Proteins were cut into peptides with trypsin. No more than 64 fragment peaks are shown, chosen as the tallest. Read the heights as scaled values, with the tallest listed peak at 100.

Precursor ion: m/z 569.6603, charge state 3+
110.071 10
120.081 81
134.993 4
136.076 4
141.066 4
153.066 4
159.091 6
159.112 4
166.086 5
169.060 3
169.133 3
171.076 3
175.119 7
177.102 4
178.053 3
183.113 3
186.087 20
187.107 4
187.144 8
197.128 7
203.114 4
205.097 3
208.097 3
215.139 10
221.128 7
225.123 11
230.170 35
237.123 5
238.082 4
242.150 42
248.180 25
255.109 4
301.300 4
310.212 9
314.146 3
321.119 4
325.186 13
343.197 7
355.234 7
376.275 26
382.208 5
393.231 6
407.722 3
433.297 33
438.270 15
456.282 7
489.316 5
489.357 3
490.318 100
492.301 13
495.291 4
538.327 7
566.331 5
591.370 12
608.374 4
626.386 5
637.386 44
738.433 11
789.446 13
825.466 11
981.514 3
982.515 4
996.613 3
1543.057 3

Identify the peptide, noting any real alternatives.
IQLTIGAGQSTFGGK[TMT6plex] (high)

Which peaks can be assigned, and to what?
y3 = 490.32, immonium F = 120.08, y4 = 637.39, b2 = 242.15, tag ion = 230.17, y2 = 433.30, y1 = 376.28, GQ internal = 186.09, b4-H2O = 438.27, QLT-H2O internal = 325.19, y6 = 825.47, y5 = 738.43, b2-NH3 = 225.12, LT internal = 215.14, LT-CO internal = 187.14, b4 = 456.28, LT-H2O internal = 197.13, b3 = 355.23, QLT internal = 343.20, b6 = 626.39, b6-H2O = 608.37, FG-CO internal = 177.10, GAGQ internal = 314.15, FG internal = 205.10

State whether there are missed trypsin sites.
None.

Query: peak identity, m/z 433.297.
m/z: 433.297 | Ion: y2 | Description: the last 2 residues (GK), charge 1+

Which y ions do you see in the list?
y1, y2, y3, y4, y5 and y6.

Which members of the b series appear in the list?
b2, b3, b4 and b6.